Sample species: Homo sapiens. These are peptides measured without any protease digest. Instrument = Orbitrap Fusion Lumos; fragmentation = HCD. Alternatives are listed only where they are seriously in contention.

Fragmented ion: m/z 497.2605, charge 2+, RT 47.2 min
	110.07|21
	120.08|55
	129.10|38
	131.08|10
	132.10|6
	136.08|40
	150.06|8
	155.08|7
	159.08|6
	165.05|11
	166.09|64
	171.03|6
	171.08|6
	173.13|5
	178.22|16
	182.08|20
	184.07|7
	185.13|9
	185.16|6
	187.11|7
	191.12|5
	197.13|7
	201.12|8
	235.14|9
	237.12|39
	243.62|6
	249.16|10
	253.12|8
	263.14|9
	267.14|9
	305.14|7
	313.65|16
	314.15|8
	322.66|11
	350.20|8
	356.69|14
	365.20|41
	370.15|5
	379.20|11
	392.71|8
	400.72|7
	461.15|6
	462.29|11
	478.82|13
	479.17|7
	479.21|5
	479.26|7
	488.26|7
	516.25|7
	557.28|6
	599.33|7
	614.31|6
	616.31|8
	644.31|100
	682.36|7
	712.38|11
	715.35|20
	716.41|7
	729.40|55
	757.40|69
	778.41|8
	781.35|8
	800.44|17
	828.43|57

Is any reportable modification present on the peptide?
No.

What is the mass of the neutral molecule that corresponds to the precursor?
That works out to 992.506 Da: (m/z − 1.00728) × 2.

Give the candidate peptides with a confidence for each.
SQRGSQIAF
Confidence: 0.99

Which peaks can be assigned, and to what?
imm. F	120.08
y1	166.09
int IA	185.13
y2	237.12
b6-H2O++	313.65
b6-NH3++	314.15
b6++	322.66
b7++	379.20
parent-H2O++	488.26
b5	516.25
b6	644.31
a7	729.40
b7	757.40
a8	800.44
b8	828.43

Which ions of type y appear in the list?
y1 and y2.

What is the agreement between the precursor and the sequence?
With a calculated m/z of 497.2592, the error comes to +2.5 ppm.